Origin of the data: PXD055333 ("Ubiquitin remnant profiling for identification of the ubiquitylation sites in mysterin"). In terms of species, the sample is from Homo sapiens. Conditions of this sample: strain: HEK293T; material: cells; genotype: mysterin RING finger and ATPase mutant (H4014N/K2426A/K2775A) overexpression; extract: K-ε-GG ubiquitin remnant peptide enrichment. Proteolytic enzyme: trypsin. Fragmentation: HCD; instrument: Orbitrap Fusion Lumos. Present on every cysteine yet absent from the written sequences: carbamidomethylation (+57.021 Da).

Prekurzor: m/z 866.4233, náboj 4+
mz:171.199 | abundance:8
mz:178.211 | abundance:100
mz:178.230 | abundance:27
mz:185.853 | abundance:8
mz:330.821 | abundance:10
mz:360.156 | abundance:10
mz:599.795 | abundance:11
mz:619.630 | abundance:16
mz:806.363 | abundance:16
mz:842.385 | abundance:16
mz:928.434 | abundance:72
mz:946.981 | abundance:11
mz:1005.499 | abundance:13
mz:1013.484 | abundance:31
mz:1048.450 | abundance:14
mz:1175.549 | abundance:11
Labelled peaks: 1175.549 = y8+, 806.363 = y12++, 928.434 = y14++ +PF, 1013.484 = y16++ +GL, 842.385 = b8+
Best hit: VTQPTGEEPALSNLGLPFSSFDHSK[GG]AHYYR
ID confidence: uncertain